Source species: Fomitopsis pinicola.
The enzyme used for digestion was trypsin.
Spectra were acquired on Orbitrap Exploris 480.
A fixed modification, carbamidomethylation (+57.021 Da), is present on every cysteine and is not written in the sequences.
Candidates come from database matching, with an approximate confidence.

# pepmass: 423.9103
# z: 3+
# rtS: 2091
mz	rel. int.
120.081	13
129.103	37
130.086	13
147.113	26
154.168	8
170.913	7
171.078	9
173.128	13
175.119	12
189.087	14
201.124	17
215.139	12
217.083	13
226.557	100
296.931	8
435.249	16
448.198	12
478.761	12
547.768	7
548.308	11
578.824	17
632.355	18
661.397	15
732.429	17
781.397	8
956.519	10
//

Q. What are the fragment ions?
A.
y1 +K: 147.113
y5: 548.308
y6 +L: 661.397
y7 +A: 732.429
y8(2+) +H: 435.249
y9 +S: 956.519
y9(2+): 478.761
y11(2+) +SL: 578.824
b2 +LS: 201.124
y1-H2O: 129.103
y1-NH3: 130.086
a2: 173.128

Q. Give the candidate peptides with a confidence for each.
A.
- LSLSHALSQSVK, probability 99%

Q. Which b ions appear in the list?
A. b2.

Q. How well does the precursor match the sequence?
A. The theoretical value, m/z 423.9102, yields a relative error of +0.2 ppm.

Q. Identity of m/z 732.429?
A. Ion y7 is the peak at m/z 732.429: the last 7 residues (ALSQSVK), charge 1+.